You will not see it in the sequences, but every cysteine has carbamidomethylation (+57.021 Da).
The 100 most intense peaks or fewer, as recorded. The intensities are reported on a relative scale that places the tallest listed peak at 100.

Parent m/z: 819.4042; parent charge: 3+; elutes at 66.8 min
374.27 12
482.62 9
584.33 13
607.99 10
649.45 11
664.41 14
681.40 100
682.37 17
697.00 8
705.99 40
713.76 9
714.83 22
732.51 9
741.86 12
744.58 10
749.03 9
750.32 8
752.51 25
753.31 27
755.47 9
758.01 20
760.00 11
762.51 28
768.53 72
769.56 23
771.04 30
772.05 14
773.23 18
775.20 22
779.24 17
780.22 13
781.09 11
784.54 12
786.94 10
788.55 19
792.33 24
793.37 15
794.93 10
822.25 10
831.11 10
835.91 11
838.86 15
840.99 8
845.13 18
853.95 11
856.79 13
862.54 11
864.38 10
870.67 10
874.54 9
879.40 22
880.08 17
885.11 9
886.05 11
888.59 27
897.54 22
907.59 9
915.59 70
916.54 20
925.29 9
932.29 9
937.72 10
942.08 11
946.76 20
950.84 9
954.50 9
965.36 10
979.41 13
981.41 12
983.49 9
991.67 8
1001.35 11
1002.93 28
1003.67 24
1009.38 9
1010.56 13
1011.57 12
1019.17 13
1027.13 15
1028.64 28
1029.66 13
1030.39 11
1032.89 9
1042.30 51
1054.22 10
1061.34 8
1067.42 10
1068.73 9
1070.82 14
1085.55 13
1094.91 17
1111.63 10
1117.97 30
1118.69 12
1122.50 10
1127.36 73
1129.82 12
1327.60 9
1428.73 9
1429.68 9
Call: IHYTEMYEM(ox)LTLM(ox)SPPLGLGK 0.90 / IHYTEM(ox)YEMLTLM(ox)SPPLGLGK 0.05
Monoisotopic mass: 2455.1837 Da; Bonds covered: 12 of 20; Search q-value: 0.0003; Precursor neutral mass: 2455.191 Da; Residues the ladder does not order: I1-Y7, P16-L17, G20-K21
Explained peaks under the best match:
- 374.27: y4
- 584.33: y6
- 607.99: b9(2+)
- 664.41: b10(2+) or y7-17
- 681.40: y7
- 682.37: y7 iso1
- 705.99: b11-18(2+)
- 714.83: b11(2+)
- 760.00: y14(2+)
- 768.53: y8
- 769.56: y8 iso1
- 845.13: b13(2+)
- 888.59: b14(2+)
- 897.54: y9-18
- 915.59: y9
- 916.54: y9 iso1
- 1028.64: y10
- 1029.66: y10 iso1
- 1042.30: b17(2+)
- 1067.42: b8
- 1070.82: b18(2+)
- 1127.36: b19(2+)
- 1327.60: b10
- 1428.73: b11
- 1429.68: b11 iso1

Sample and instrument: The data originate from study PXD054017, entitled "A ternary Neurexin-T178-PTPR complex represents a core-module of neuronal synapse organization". Species listed for the study: Mus musculus and Rattus norvegicus. Protease: trypsin. The spectra were recorded with CID fragmentation. Fragment m/z values are accurate only to about 0.5.